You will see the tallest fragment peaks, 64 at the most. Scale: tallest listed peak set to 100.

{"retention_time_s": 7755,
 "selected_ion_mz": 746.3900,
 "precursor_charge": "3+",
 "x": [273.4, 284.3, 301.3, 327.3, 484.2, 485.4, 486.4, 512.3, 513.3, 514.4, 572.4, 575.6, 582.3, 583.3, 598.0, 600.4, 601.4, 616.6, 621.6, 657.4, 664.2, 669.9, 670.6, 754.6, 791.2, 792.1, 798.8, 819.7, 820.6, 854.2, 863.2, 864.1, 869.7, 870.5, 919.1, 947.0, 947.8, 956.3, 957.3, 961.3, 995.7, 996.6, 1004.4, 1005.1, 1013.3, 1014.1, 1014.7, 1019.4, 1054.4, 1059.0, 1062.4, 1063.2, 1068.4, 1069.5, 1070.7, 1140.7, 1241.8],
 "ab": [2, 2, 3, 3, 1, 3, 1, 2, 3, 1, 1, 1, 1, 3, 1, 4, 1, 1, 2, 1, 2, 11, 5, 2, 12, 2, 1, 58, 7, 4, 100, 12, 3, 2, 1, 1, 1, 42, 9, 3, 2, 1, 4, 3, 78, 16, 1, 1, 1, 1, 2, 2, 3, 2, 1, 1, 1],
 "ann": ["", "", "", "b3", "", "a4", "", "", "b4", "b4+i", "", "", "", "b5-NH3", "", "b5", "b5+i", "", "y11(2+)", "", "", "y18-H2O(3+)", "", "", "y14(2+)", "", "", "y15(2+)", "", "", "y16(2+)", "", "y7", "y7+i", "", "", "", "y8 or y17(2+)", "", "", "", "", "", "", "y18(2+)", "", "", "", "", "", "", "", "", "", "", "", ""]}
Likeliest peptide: LVNWSGPLETAISDLEVEHK
Reliability: 0.99
Runners-up: n/a
Modifications: none | Chemical formula: C100H157N25O33 | Monoisotopic mass: 2236.1376 Da | Share of listed intensity explained: 75% | Bond coverage: 7 of 19 | Protein's organism: Bdellovibrio bacteriovorus | Observed mass: 2236.148 Da

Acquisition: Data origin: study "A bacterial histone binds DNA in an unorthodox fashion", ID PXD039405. Sample conditions: organism: Bdellovibrio bacteriovorus; material: cells; extract: sucrose gradient top fraction (soluble cytosolic proteins); method: LTQ Orbitrap Velos, CID, 120 min stepped gradient. The digest was prepared with trypsin. The spectra were recorded with CID fragmentation. The fragment scans are low resolution (about ±0.5 m/z).